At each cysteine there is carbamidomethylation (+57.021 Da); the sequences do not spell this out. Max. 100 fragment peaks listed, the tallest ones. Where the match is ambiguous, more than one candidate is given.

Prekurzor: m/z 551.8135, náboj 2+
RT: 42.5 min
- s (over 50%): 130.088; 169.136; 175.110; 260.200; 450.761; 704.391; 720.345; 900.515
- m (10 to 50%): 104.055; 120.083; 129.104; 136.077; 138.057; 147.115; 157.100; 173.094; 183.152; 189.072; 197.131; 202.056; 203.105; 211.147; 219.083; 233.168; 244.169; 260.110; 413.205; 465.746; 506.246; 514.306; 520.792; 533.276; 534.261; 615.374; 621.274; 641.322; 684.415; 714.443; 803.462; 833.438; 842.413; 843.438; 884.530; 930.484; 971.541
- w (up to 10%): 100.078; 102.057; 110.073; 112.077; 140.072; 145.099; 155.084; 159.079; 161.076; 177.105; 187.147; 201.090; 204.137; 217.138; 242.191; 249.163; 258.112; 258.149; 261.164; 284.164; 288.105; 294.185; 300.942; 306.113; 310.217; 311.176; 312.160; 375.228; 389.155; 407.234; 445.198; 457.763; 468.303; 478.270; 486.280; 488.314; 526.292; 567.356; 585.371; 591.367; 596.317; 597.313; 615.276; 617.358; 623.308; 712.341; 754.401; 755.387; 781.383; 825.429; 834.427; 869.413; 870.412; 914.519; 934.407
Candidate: TTPVSEIDLK (confidence 0.99)
Mods: none
Elemental formula: C48H83N11O18
Matched intensity: 37%
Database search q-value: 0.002
Protein's organism: Carnobacterium maltaromaticum
Stretches of unproven order: none
Marked peaks: 450.76 -> y8++, 704.39 -> y6, 900.52 -> y8, 130.09 -> y1-NH3, 175.11 -> a2, 260.20 -> y2, 203.11 -> b2, 147.12 -> y1, 641.32 -> int. PVSEID, 129.10 -> y1-H2O, 803.46 -> y7, 445.20 -> int. SEID, 375.23 -> y3, 488.31 -> y4, 617.36 -> y5, 526.29 -> int. PVSEI, 102.06 -> E immonium, 284.16 -> int. PVS, 242.19 -> y2-H2O
Apparently also in the isolation window: MGAEVFHALK (2+, m/z 551.79): 189.07 -> b2, 260.11 -> b3, 389.16 -> b4, 615.37 -> y5, 714.44 -> y6, 914.52 -> y8, 971.54 -> y9

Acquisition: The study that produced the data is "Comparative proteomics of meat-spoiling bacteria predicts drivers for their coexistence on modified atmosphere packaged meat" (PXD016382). Sample details: material: bacterial cells; medium: meat simulation medium; time: exponential growth phase. The sample was digested using trypsin. MS instrument: Q Exactive HF-X | fragmentation: HCD.